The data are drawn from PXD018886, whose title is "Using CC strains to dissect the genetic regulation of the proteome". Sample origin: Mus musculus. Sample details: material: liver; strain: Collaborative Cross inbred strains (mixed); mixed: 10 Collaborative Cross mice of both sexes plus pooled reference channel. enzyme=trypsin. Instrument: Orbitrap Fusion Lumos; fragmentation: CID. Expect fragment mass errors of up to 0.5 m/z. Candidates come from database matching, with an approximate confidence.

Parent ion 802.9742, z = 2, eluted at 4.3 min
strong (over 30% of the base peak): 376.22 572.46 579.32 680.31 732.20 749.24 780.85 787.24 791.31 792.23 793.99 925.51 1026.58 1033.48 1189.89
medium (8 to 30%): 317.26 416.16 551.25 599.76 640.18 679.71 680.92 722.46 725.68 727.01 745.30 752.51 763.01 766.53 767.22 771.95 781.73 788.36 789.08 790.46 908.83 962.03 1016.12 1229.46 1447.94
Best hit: (tmt)-SVYTPQQPVK(tmt)
Confidence: 99%
Mods: a TMT 6/10/11-plex tag on the N-terminus and a TMT 6/10/11-plex tag on K10
Calculated monoisotopic mass: 1603.9339 Da
Error: -0.1 ppm
Intensity explained: 41%
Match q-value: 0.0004
Protein match: Expressed sequence AI182371 (AI182371, A2AS37)
Precursor neutral mass: 1603.934 Da
Order taken from the database: P5-Q7, P8-V9
Fragment assignments: 376.22 -> y1 +K(tmt); 572.46 -> y3 +PV; 925.51 -> y6 +PQQ; 1026.58 -> y7 +T; 317.26 -> b1 +(tmt)-S; 416.16 -> b2 +V; 579.32 -> b3 +Y; 680.31 -> b4 +T; 1033.48 -> b7 +PQQ; 551.25 -> a3; 793.99 -> p-H2O^2